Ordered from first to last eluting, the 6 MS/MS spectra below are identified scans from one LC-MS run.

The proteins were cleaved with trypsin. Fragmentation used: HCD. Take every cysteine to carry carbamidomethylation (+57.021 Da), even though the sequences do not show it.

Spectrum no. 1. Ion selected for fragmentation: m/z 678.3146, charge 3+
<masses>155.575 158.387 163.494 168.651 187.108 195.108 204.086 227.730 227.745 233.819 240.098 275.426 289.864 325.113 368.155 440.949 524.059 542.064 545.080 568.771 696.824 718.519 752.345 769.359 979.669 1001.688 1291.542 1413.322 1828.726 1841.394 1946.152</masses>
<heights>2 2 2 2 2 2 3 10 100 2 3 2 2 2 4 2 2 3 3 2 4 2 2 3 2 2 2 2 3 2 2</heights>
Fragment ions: 769.36 y6 | 240.10 b2 | 368.16 b3 | 752.35 b6 | 568.77 y9-NH3 2+ | 696.82 y11-NH3 2+
Plausible peptides:
* (-17.03)-QQQQQQQQQQHQQSNR	0.90
Chemical formula: C79H125N33O31; Cleavages seen: 4 of 15; Precursor neutral mass: 2031.922 Da

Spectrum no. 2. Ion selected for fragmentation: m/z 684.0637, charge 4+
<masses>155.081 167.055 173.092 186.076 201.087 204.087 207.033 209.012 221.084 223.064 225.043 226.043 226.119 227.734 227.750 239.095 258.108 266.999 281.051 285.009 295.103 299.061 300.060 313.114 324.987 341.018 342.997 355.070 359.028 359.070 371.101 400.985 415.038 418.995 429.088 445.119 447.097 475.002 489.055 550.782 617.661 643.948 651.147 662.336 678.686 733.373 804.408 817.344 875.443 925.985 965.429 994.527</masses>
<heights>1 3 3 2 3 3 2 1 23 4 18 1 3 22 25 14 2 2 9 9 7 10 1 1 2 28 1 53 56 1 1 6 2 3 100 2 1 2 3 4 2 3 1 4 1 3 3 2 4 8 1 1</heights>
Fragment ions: 662.34 y6 | 733.37 y7 | 804.41 y8 | 875.44 y9 | 550.78 y11 2+ | 201.09 b2 | 258.11 b3 | 817.34 b16 2+ | 173.09 a2
Plausible peptides:
* AEGAGTEEEGTQKESEPQAAADATEVK	0.90
Chemical formula: C110H177N31O50; Cleavages seen: 7 of 26; Precursor neutral mass: 2732.226 Da

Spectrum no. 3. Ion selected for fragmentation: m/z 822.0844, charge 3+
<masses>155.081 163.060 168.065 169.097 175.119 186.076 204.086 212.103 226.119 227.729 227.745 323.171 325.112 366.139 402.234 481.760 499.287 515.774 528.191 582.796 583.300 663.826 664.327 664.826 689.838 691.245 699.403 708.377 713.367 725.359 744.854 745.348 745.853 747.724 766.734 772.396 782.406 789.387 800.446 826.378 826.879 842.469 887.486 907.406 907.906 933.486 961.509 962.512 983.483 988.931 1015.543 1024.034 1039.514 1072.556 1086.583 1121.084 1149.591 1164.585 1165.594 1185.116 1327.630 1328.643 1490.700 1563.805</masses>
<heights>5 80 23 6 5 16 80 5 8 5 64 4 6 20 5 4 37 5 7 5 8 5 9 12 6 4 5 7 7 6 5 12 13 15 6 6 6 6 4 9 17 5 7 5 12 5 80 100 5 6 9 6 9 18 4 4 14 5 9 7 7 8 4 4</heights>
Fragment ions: 402.23 y4 | 499.29 y5 | 699.40 y7 | 800.45 y8 | 887.49 y9 | 1015.54 y11 | 1086.58 y12 | 713.37 y17 2+ | 1039.51 b13 | 689.84 b18 2+ | 725.36 b19 2+ | 789.39 b21 2+ | 983.48 b25 2+ | 745.35 b20-NH3 2+ | 745.85 b20-NH3 2+ isotope
Plausible peptides:
* KTGSPGGPGVGGSPGGGAAGASTSLPPSAK	0.90
Chemical formula: C103H170N32O38; Cleavages seen: 8 of 29; Precursor neutral mass: 2463.231 Da

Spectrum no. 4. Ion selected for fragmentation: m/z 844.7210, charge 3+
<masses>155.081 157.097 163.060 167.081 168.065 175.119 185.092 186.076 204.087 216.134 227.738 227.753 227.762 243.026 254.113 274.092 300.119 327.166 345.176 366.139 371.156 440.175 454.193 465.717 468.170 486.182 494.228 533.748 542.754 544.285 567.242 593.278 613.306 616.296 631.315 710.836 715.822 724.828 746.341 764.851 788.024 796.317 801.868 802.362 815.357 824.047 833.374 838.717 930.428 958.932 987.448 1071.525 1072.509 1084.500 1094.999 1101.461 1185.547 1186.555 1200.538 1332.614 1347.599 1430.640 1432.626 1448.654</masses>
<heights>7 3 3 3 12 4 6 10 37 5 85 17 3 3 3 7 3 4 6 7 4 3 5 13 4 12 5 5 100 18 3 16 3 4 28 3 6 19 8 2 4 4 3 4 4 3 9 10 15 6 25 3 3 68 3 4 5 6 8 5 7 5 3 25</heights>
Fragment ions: 175.12 y1 | 544.29 y5 | 631.32 y6 | 746.34 y7 | 833.37 y8 | 930.43 y9 | 465.72 y9 2+ | 987.45 y10 | 494.23 y10 2+ | 1084.50 y11 | 542.75 y11 2+ | 1185.55 y12 | 593.28 y12 2+ | 1332.61 y13 | 958.93 y19 2+ | 216.13 b2 | 345.18 b3 | 616.30 b6 | 1101.46 b11 | 1200.54 b12 | 1347.60 b13 | 1448.65 b14 | 724.83 b14 2+ | 801.87 b16 2+ | 613.31 y6-H2O | 815.36 y8-H2O | 533.75 y11-H2O 2+ | 327.17 b3-H2O | 1430.64 b14-H2O | 715.82 b14-H2O 2+ | 838.72 precursor-H2O 3+ | 155.08 int PG | 157.10 int PS-CO | 167.08 int PS-H2O | 185.09 int PS | 300.12 int PSD | 371.16 int PGTD | 454.19 int PGPSD | 486.18 int PGTDD | 1186.56 y12 isotope
Plausible peptides:
* SKEPSSPGTDDVFTPGPSDSPGSQR	0.99
Chemical formula: C105H162N30O43; Cleavages seen: 14 of 24; Precursor neutral mass: 2531.141 Da

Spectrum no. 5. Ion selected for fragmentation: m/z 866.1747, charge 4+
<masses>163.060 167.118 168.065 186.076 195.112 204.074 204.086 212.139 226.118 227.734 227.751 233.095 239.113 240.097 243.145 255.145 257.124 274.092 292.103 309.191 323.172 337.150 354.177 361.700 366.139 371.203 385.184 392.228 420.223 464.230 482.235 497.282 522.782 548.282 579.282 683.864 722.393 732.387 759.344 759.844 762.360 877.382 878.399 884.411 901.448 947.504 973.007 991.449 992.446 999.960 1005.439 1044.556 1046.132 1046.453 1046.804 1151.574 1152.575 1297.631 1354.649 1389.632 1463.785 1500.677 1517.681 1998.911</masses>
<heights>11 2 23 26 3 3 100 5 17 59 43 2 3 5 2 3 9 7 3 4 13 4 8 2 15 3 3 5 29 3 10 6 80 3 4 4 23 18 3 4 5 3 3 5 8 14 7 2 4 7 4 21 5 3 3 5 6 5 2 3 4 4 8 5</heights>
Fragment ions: 497.28 y4 | 722.39 y6 | 361.70 y6 2+ | 947.50 y8 | 1044.56 y9 | 522.78 y9 2+ | 683.86 y12 2+ | 1463.79 y13 | 732.39 y13 2+ | 973.01 y17 2+ | 233.10 b2 | 877.38 b8 | 1005.44 b9 | 1389.63 b12 | 1517.68 b13 | 1998.91 b17 | 255.15 y2-NH3 | 323.17 int QPP | 354.18 int QQP | 385.18 int QQQ | 420.22 int QPPP | 482.24 int QQQP | 548.28 int PQPPQ
Plausible peptides:
* MTPSGFQQQQQQQPQQQPPPQPPQPQPQPR	0.90
Chemical formula: C149H229N47O47S; Cleavages seen: 11 of 29; Precursor neutral mass: 3460.670 Da

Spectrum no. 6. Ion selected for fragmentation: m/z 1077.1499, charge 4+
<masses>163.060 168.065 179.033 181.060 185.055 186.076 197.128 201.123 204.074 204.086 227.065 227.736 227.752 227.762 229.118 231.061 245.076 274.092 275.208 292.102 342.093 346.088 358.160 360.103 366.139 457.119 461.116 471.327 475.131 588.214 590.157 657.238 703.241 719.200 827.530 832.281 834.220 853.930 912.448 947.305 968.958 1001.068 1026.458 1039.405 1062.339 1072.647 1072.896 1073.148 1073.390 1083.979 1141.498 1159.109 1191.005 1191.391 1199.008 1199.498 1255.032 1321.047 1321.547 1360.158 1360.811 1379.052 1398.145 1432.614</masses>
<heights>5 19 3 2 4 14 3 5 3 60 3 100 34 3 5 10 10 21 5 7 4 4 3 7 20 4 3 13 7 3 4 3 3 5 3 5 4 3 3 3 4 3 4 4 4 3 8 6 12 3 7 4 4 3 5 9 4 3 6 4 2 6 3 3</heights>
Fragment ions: 275.21 y2 | 471.33 y4 | 827.53 y7 | 853.93 y14 2+ | 968.96 y16 2+ | 1026.46 y17 2+ | 1083.98 y18 2+ | 1141.50 y19 2+ | 1199.01 y20 2+ | 1321.05 y22 2+ | 1398.15 y35 3+ | 229.12 b2 | 358.16 b3 | 588.21 b5 | 703.24 b6 | 832.28 b7 | 947.31 b8 | 1062.34 b9 | 1191.39 b10 | 1255.03 y21-NH3 2+ | 201.12 a2 | 1072.65 precursor-H2O 4+ | 1072.90 precursor-NH3 4+ | 1073.15 precursor-NH3 4+ isotope | 1073.39 precursor-NH3 4+ 2nd isotope | 1321.55 y22 2+ isotope
Plausible peptides:
* LDEDDDEDDEDDEDDEDDDDDDFDEEETEEKVPVKK	0.99
Chemical formula: C170H245N39O92; Cleavages seen: 19 of 35; Precursor neutral mass: 4304.570 Da